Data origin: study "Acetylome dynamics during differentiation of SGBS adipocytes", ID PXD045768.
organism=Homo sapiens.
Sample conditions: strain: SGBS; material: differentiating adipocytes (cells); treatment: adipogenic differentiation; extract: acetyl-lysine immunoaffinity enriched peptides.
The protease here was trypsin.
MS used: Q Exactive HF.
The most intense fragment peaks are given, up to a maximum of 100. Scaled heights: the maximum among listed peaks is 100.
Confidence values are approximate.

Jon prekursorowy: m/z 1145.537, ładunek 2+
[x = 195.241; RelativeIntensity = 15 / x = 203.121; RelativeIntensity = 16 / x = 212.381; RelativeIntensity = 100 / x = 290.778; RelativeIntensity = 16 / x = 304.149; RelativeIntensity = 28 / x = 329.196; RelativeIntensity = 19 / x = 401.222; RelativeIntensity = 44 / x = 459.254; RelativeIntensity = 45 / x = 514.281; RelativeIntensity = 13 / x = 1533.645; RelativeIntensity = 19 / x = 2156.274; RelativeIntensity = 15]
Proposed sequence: MVK[+42.0106]WGLGLDDEGSSQGEPQSK (confidence 0.55); alternatively [+42.0106]-MVKWGLGLDDEGSSQGEPQSK (confidence 0.05)
The fragments leave the site open.
Peak annotations (first sequence): 203.121 -> a2 | 401.222 -> b3 | 459.254 -> y4 | 1533.645 -> y15